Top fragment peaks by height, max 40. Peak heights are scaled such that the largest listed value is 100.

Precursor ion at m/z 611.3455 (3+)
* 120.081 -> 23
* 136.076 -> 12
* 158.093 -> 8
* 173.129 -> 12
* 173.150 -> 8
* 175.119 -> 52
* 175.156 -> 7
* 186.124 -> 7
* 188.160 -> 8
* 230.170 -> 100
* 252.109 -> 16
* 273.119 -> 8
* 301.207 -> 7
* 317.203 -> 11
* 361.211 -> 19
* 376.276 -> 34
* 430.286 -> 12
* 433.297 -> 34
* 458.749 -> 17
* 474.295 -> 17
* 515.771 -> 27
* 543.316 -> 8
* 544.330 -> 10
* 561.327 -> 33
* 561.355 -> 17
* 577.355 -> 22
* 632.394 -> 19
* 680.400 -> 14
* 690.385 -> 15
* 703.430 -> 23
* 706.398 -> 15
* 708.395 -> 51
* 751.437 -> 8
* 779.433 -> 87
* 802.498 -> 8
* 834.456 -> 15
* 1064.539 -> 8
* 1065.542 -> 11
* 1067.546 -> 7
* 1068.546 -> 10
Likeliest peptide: [TMT6plex]-MISFAHNVAAQGK[TMT6plex]
Posterior probability: 0.99
Next best: nothing close
Modifications: a TMT 6/10/11-plex tag on the N-terminus and a TMT 6/10/11-plex tag on K13
Theoretical neutral mass: 1831.0180 Da
Explained intensity: 71%
Bond coverage: 12 of 12
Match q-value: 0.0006
Source protein: Rab GDP dissociation inhibitor beta (Gdi2, Q61598)
Residues: 336-348
Taxon: Mus musculus
Precursor neutral mass: 1831.015 Da
Marked peaks:
- 120.081: Imm-F
- 230.170: cleaved tag
- 252.109: int HN
- 361.211: b1
- 376.276: y1
- 433.297: y2
- 458.749: b6(2+)
- 474.295: b2
- 515.771: b7(2+)
- 543.316: b3-H2O
- 544.330: y3-NH3
- 561.327: b3
- 561.355: y3
- 632.394: y4
- 680.400: a4
- 690.385: b4-H2O
- 703.430: y5
- 708.395: b4
- 751.437: a5
- 779.433: b5
- 802.498: y6

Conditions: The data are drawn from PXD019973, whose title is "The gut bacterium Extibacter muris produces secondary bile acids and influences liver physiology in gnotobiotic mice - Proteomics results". The analysed material came from Mus musculus. Mice were colonized from birth with the minimal microbiota Oligo-MM with or without Extibacter muris and fed a low-fat or high-fat diet for eight weeks. Liver proteomes were measured by TMT-labelled untargeted proteomics to assess the effect of E. muris colonization. Experimental condition: material: liver. The enzyme used for digestion was trypsin. Data were collected on Q Exactive HF.